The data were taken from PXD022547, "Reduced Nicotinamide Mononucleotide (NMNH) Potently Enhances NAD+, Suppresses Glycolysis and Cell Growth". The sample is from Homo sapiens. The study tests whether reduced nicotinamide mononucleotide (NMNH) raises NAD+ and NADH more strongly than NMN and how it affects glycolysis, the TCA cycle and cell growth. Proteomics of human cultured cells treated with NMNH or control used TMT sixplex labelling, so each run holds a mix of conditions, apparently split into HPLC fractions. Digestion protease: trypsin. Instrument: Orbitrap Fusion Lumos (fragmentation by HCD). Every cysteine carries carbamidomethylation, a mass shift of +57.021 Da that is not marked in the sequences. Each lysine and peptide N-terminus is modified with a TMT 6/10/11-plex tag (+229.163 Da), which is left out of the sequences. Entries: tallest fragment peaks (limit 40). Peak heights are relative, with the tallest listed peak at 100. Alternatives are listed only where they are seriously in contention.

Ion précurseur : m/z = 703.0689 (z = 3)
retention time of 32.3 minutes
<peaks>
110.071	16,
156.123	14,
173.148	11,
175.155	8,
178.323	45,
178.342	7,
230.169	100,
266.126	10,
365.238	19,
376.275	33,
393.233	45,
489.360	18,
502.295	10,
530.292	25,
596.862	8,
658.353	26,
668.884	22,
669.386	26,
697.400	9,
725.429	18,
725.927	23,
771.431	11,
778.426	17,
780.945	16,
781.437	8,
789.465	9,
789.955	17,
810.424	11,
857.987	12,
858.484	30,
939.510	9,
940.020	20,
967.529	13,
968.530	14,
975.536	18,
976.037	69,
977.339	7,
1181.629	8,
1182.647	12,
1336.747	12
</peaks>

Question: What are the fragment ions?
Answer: y1 376.275; y2 489.360; y4 778.426; y6++ 596.862; y8 1336.747; y8++ 668.884; y9++ 725.429; y10++ 789.465; y11++ 857.987; b1 393.233; b2 530.292; b3 658.353; b4 771.431; y10-NH3++ 780.945; a1 365.238; a2 502.295; parent-NH3+++ 697.400; internal-HQ 266.126; immonium H 110.071; intact tag 230.169; y8++ iso1 669.386; y9++ iso1 725.927

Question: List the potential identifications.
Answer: YHQIGSGKCEIK 99%

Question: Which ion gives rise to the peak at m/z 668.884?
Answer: The m/z 668.884 peak is y8++, meaning the last 8 residues (GSGKCEIK), charge 2+.